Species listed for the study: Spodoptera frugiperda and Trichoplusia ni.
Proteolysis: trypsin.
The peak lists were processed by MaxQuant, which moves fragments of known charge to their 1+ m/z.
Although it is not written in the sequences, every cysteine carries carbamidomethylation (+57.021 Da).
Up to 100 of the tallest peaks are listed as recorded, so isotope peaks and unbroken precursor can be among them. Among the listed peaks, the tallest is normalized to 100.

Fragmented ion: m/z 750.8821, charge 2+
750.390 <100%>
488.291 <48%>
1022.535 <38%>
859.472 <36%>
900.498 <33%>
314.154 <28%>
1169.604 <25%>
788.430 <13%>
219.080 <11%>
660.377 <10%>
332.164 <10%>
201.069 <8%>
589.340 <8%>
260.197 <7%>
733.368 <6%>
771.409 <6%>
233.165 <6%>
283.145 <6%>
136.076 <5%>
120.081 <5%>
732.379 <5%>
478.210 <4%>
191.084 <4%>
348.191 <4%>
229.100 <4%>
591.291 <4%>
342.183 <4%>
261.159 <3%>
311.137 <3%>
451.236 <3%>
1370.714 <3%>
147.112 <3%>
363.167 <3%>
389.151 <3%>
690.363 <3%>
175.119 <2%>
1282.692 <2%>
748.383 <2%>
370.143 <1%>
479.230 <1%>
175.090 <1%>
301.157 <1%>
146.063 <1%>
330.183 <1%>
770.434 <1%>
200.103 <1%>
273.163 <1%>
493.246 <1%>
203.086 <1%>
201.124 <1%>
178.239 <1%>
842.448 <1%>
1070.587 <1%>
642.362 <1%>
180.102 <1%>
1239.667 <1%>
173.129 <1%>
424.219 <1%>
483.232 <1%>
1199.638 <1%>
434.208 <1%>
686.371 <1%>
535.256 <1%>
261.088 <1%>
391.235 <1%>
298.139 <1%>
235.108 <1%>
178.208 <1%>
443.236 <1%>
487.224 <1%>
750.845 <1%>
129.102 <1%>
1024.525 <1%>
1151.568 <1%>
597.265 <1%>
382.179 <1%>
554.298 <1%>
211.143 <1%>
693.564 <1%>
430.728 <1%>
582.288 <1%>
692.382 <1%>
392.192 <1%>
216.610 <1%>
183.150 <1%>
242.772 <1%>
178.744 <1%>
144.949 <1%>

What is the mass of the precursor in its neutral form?
(m/z − 1.00728) × 2 = 1499.750 Da.

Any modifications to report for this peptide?
No reportable modification.

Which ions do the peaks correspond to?
- 147.112: y1
- 260.197: y2
- 391.235: y3
- 488.291: y4
- 589.340: y5
- 660.377: y6
- 788.430: y7
- 859.472: y8
- 1022.535: y9
- 1169.604: y10
- 1282.692: y11
- 219.080: b2
- 332.164: b3
- 479.230: b4
- 129.102: y1-H2O
- 642.362: y6-H2O
- 771.409: y7-NH3
- 842.448: y8-NH3
- 201.069: b2-H2O
- 314.154: b3-H2O
- 191.084: a2
- 451.236: a4
- 173.129: SL-CO internal
- 200.103: AQ internal
- 201.124: SL internal
- 229.100: PM internal
- 233.165: LF-CO internal
- 235.108: YA internal
- 261.159: LF internal
- 283.145: FY-CO internal
- 311.137: FY internal
- 330.183: SLF-H2O internal
- 342.183: PML internal
- 348.191: SLF internal
- 363.167: YAQ internal
- 382.179: FYA internal
- 443.236: TPML internal
- 120.081: imm(F)
- 136.076: imm(Y)

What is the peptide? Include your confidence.
MSLFYAQATPMLK
P(correct): 99%

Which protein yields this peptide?
CYFIP-related Rac1 interactor A (LOC118272623, A0A9R0D946, Spodoptera frugiperda), residues 233 to 245; the same sequence is also encoded elsewhere (other genes: 2).

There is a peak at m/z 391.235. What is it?
Identity of m/z 391.235: y3 - the last 3 residues (MLK), charge 1+.